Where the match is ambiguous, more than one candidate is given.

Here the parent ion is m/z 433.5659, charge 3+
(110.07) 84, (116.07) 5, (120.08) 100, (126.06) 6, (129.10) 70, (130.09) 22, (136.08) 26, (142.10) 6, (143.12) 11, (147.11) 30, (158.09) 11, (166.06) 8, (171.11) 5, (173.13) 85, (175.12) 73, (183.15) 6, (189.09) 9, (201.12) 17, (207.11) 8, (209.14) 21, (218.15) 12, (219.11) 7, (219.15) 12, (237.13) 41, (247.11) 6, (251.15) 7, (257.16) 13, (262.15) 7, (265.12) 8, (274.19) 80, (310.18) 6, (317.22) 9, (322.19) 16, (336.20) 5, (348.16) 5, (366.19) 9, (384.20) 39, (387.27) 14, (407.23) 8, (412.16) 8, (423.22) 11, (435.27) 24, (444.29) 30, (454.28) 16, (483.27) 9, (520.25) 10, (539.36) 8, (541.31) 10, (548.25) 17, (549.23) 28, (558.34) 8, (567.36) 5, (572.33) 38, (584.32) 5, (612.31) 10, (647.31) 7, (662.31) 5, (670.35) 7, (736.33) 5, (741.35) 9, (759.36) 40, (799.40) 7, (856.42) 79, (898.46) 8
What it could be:
1. FVHVEENGIVR | confident
Modifications: none
Bonds covered: 8 of 10
Measured neutral mass: 1297.676 Da
Fragment ions:
110.07,imm H
120.08,imm F
143.12,internal GI-CO
158.09,y_1-NH3
171.11,internal GI
175.12,y_1
209.14,internal VH-CO
219.15,a_2
237.13,internal VH
257.16,y_2-NH3
274.19,y_2
336.20,internal VHV
384.20,b_3
387.27,y_3
444.29,y_4
483.27,b_4
541.31,y_5-NH3
558.34,y_5
584.32,a_5
612.31,b_5
670.35,y_6-NH3
741.35,b_6
799.40,y_7-NH3
898.46,y_8-NH3

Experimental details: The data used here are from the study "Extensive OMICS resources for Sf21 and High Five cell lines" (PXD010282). The study's record names Spodoptera frugiperda and Trichoplusia ni. Digestion enzyme: trypsin. Fragment peaks have been charge-reduced to 1+ wherever their charge could be determined.